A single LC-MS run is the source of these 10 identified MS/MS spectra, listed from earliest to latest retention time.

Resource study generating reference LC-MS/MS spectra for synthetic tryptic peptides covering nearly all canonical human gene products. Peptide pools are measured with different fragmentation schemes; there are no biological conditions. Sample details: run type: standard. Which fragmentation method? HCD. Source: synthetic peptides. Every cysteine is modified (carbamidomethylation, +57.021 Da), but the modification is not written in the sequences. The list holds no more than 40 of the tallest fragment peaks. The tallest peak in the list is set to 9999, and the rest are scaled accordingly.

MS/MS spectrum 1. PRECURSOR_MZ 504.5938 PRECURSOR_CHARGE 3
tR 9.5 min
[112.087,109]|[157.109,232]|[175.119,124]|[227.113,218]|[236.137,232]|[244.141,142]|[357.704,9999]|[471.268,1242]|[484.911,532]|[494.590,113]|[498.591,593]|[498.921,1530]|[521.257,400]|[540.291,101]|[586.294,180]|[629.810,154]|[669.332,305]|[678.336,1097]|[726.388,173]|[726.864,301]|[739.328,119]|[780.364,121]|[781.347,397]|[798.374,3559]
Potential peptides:
#1 RPSPTSGDSRPAAGR: 90%
Explained intensity: 93%
Fragment annotation: 175.119 is y(1), 471.268 is y(5), 236.137 is y(5) 2+, 357.704 is y(7) 2+, 586.294 is y(12) 2+, 629.810 is y(13) 2+, 678.336 is y(14) 2+, 798.374 is b(8), 521.257 is b(10) 2+, 669.332 is b(14) 2+, 157.109 is y(1)-H2O, 780.364 is b(8)-H2O, 781.347 is b(8)-NH3, 498.591 is precursor-H2O 3+, 498.921 is precursor-NH3 3+, 244.141 is SR internal, 112.087 is R-NH3 immonium

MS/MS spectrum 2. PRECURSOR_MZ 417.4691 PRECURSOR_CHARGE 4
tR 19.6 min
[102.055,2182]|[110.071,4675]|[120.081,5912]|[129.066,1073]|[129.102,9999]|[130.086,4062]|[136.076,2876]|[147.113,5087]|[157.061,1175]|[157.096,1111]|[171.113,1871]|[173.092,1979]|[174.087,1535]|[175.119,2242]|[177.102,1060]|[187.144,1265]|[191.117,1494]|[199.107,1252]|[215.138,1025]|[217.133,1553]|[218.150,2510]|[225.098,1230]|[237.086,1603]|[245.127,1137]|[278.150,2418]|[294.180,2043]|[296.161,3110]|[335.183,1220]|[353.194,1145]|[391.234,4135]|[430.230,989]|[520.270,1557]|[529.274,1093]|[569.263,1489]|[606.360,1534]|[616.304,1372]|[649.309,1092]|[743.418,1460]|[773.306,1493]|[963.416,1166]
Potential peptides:
#1 NSPPTLEGQHSKPFK: 90%
Explained intensity: 61%
Fragment annotation: 147.113 is y(1), 294.180 is y(2), 391.234 is y(3), 606.360 is y(5), 743.418 is y(6), 529.274 is y(9) 2+, 129.102 is y(1)-H2O, 130.086 is y(1)-NH3, 520.270 is y(9)-H2O 2+, 174.087 is a(2), 278.150 is PPT-H2O internal, 296.161 is PPT internal, 335.183 is HSK-H2O internal, 353.194 is HSK internal, 102.055 is E immonium, 110.071 is H immonium, 120.081 is F immonium

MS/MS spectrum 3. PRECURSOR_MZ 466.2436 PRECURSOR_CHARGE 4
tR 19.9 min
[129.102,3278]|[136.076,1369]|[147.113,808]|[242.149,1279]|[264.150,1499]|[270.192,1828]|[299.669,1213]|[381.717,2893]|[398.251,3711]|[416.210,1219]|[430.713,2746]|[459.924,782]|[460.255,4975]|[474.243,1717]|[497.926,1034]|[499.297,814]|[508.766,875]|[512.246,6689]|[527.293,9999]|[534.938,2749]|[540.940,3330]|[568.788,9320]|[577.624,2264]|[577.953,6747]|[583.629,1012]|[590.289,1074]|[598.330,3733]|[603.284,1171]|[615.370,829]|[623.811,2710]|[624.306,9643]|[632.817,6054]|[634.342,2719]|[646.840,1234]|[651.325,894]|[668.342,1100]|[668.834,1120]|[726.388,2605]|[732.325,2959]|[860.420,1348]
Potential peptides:
#1 RLQEAQLYKEEGNQR: 99%
Explained intensity: 65%
Fragment annotation: 474.243 is y(4), 603.284 is y(5), 732.325 is y(6), 860.420 is y(7), 430.713 is y(7) 2+, 512.246 is y(8) 2+, 568.788 is y(9) 2+, 632.817 is y(10) 2+, 668.342 is y(11) 2+, 270.192 is b(2), 398.251 is b(3), 527.293 is b(4), 264.150 is b(4) 2+, 598.330 is b(5), 299.669 is b(5) 2+, 726.388 is b(6), 623.811 is y(10)-H2O 2+, 624.306 is y(10)-NH3 2+, 499.297 is a(4), 242.149 is LQ internal, 136.076 is Y immonium

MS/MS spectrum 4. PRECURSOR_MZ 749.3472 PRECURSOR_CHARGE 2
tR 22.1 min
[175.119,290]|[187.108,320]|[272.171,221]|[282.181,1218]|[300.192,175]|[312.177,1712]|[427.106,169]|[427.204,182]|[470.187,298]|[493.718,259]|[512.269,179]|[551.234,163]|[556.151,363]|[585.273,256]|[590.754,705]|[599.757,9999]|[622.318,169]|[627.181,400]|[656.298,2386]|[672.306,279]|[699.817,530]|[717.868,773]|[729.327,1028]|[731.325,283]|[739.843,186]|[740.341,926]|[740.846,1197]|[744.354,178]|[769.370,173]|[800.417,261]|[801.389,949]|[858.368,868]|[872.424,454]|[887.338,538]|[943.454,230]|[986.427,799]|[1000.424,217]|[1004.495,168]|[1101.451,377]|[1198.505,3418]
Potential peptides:
#1 VSLPDGAEGSGTDHR: 99%
Explained intensity: 84%
Fragment annotation: 175.119 is y(1), 312.177 is y(2), 427.204 is y(3), 585.273 is y(5), 672.306 is y(6), 729.327 is y(7), 858.368 is y(8), 986.427 is y(10), 493.718 is y(10) 2+, 1101.451 is y(11), 551.234 is y(11) 2+, 1198.505 is y(12), 599.757 is y(12) 2+, 656.298 is y(13) 2+, 699.817 is y(14) 2+, 187.108 is b(2), 300.192 is b(3), 512.269 is b(5), 769.370 is b(8), 590.754 is y(12)-H2O 2+, 282.181 is b(3)-H2O, 622.318 is b(7)-H2O, 740.341 is precursor-H2O 2+, 470.187 is PDGAE internal, 740.846 is precursor-H2O 2+ 13C

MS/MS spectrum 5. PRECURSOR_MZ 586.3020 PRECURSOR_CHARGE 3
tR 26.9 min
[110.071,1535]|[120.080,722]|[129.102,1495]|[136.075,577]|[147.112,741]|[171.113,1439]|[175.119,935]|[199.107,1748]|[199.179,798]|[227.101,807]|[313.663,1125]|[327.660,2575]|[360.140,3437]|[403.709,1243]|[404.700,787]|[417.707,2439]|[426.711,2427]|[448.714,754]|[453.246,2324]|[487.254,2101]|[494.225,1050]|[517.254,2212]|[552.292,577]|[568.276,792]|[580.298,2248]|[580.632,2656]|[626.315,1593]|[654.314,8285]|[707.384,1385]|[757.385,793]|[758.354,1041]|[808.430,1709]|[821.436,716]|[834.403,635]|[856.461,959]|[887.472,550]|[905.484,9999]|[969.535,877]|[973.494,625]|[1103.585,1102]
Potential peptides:
#1 RCSLHPTPTSGLFQR: 90%
Explained intensity: 70%
Fragment annotation: 175.119 is y(1), 707.384 is y(6), 808.430 is y(7), 905.484 is y(8), 453.246 is y(8) 2+, 1103.585 is y(10), 552.292 is y(10) 2+, 517.254 is b(4), 654.314 is b(5), 327.660 is b(5) 2+, 426.711 is b(7) 2+, 887.472 is y(8)-H2O, 834.403 is b(7)-H2O, 417.707 is b(7)-H2O 2+, 626.315 is a(5), 580.298 is precursor-H2O 3+, 171.113 is GL internal, 199.107 is PT internal, 110.071 is H immonium, 120.080 is F immonium, 580.632 is precursor-H2O 3+ 13C

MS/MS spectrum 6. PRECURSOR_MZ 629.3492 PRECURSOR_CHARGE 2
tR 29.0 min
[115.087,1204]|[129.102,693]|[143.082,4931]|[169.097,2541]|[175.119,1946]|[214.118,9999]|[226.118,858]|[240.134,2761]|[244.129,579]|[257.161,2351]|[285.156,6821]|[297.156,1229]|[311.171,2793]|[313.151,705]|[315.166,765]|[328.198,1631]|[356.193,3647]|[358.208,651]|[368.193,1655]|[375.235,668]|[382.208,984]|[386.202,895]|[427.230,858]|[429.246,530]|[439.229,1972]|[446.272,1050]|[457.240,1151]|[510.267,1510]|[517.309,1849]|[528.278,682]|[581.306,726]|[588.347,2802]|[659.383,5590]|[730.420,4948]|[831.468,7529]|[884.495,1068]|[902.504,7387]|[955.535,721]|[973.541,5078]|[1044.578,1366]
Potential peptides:
#1 AAAAAATAAAAASIR: 99%
Explained intensity: 82%
Fragment annotation: 175.119 is y(1), 375.235 is y(3), 446.272 is y(4), 517.309 is y(5), 588.347 is y(6), 659.383 is y(7), 730.420 is y(8), 831.468 is y(9), 902.504 is y(10), 973.541 is y(11), 1044.578 is y(12), 143.082 is b(2), 214.118 is b(3), 285.156 is b(4), 356.193 is b(5), 427.230 is b(6), 528.278 is b(7), 358.208 is y(3)-NH3, 429.246 is y(4)-NH3, 884.495 is y(10)-H2O, 955.535 is y(11)-H2O, 510.267 is b(7)-H2O, 581.306 is b(8)-H2O, 115.087 is a(2), 257.161 is a(4), 328.198 is a(5), 226.118 is AAT-H2O internal, 244.129 is AAT internal, 315.166 is AAAT internal

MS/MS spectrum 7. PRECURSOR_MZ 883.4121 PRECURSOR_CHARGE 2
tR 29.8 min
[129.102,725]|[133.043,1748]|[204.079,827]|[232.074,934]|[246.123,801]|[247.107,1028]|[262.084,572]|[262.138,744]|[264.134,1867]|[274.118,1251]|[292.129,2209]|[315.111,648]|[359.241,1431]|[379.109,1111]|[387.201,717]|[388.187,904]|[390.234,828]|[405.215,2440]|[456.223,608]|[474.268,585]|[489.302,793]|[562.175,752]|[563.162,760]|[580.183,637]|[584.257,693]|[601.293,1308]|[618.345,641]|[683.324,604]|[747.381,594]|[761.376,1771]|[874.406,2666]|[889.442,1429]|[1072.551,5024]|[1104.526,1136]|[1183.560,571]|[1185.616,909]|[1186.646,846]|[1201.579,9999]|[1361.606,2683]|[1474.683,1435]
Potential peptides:
#1 QYLCPSQQSAEDLAR: 99%
Explained intensity: 63%
Fragment annotation: 359.241 is y(3), 474.268 is y(4), 761.376 is y(7), 889.442 is y(8), 1104.526 is y(10), 1201.579 is y(11), 601.293 is y(11) 2+, 1361.606 is y(12), 1474.683 is y(13), 292.129 is b(2), 405.215 is b(3), 1183.560 is y(11)-H2O, 274.118 is b(2)-H2O, 387.201 is b(3)-H2O, 388.187 is b(3)-NH3, 264.134 is a(2), 874.406 is precursor-H2O 2+, 133.043 is C(cam) immonium

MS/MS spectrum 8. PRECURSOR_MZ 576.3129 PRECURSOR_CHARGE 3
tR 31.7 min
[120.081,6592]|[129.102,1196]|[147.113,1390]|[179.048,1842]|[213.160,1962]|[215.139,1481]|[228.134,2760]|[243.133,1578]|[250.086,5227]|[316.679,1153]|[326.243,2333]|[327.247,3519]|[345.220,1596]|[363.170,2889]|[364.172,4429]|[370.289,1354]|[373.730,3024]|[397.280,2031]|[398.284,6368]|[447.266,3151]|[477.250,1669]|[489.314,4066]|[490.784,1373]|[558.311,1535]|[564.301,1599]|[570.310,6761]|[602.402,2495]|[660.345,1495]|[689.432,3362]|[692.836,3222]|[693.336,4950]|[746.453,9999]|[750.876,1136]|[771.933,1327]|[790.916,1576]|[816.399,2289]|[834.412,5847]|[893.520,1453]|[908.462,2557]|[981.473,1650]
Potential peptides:
#1 LRNEFSSFGSISRVK: 99%
Explained intensity: 51%
Fragment annotation: 147.113 is y(1), 489.314 is y(4), 602.402 is y(5), 689.432 is y(6), 345.220 is y(6) 2+, 746.453 is y(7), 373.730 is y(7) 2+, 893.520 is y(8), 447.266 is y(8) 2+, 490.784 is y(9) 2+, 660.345 is b(5), 834.412 is b(7), 981.473 is b(8), 790.916 is b(14) 2+, 129.102 is y(1)-H2O, 816.399 is b(7)-H2O, 570.310 is precursor-H2O 3+, 120.081 is F immonium

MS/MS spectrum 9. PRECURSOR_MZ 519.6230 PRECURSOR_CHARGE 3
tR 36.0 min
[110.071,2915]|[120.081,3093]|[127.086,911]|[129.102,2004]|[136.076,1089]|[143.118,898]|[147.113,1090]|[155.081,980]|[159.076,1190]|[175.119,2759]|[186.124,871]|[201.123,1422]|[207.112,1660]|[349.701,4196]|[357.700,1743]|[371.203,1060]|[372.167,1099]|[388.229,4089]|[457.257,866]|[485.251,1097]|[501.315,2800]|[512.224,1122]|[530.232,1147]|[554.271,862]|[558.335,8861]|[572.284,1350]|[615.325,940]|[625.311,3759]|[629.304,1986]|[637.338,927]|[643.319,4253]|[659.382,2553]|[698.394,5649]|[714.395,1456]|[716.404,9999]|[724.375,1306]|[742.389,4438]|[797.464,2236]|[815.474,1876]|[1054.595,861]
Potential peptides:
#1 LSFHSAVVGTGLNVR: 99%
Explained intensity: 82%
Fragment annotation: 175.119 is y(1), 388.229 is y(3), 501.315 is y(4), 558.335 is y(5), 659.382 is y(6), 716.404 is y(7), 815.474 is y(8), 201.123 is b(2), 485.251 is b(4), 572.284 is b(5), 643.319 is b(6), 742.389 is b(7), 371.203 is y(3)-NH3, 698.394 is y(7)-H2O, 349.701 is y(7)-H2O 2+, 797.464 is y(8)-H2O, 1054.595 is y(11)-H2O, 554.271 is b(5)-H2O, 625.311 is b(6)-H2O, 724.375 is b(7)-H2O, 457.257 is a(4), 615.325 is a(6), 714.395 is a(7), 159.076 is SA internal, 372.167 is SFH internal, 110.071 is H immonium, 120.081 is F immonium

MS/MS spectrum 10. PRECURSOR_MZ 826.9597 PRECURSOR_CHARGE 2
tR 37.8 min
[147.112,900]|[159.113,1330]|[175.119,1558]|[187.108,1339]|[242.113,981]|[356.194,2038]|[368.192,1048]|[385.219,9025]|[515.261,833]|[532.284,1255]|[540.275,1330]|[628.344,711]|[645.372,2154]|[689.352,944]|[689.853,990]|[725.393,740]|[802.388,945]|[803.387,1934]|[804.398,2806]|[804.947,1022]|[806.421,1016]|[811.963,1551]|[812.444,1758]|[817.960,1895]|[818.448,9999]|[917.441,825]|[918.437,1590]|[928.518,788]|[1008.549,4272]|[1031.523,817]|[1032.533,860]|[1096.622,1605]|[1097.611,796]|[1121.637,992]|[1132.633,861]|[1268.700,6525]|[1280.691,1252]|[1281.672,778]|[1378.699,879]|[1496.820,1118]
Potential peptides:
#1 RIDFIPVSPAPSPTR: 99%
Explained intensity: 70%
Fragment annotation: 175.119 is y(1), 628.344 is y(6), 725.393 is y(7), 1008.549 is y(10), 1121.637 is y(11), 1268.700 is y(12), 1496.820 is y(14), 385.219 is b(3), 532.284 is b(4), 645.372 is b(5), 928.518 is b(8), 1096.622 is b(10), 1280.691 is b(12), 356.194 is y(3)-NH3, 540.275 is y(5)-NH3, 368.192 is b(3)-NH3, 515.261 is b(4)-NH3, 817.960 is precursor-H2O 2+, 818.448 is precursor-NH3 2+, 159.113 is VS-CO internal, 187.108 is VS internal